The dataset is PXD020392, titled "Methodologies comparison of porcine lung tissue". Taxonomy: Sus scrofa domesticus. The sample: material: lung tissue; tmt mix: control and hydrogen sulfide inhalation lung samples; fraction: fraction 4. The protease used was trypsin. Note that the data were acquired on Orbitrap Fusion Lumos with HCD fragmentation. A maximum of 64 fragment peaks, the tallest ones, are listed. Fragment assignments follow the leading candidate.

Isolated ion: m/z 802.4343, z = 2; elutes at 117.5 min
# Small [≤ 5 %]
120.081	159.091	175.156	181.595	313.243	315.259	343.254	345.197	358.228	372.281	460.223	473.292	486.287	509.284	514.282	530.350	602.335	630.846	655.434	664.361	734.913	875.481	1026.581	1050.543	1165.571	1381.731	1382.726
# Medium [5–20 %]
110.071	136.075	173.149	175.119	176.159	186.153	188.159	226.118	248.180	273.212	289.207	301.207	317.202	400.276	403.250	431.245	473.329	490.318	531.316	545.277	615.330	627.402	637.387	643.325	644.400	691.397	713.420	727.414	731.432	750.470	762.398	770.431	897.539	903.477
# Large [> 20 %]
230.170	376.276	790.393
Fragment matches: y1 +K[TMT6plex] = 376.28 | y2 +N = 490.32 | y3 +F = 637.39 | y4 +L = 750.47 | y5 +F = 897.54 | y6 +E = 1026.58 | b1 +[TMT6plex]-S = 317.20 | b2 +N = 431.25 | y2-NH3 = 473.29 | b3-CH4SO = 514.28 | b4-CH4SO = 643.33 | b5-CH4SO = 790.39 | b6-CH4SO = 903.48 | b7-CH4SO = 1050.54 | a1 = 289.21 | a2 = 403.25 | precursor-CH4SO++ = 770.43 | immonium F = 120.08 | cleaved tag = 230.17
Hits: {"[TMT6plex]-SNM[Oxidation]EFLFNK[TMT6plex]": "99%"}
Error: +3.7 ppm
Backbone bonds with an ion: 8 of 8
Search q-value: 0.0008
Measured neutral mass: 1602.854 Da
Order not fixed by the main ion series: none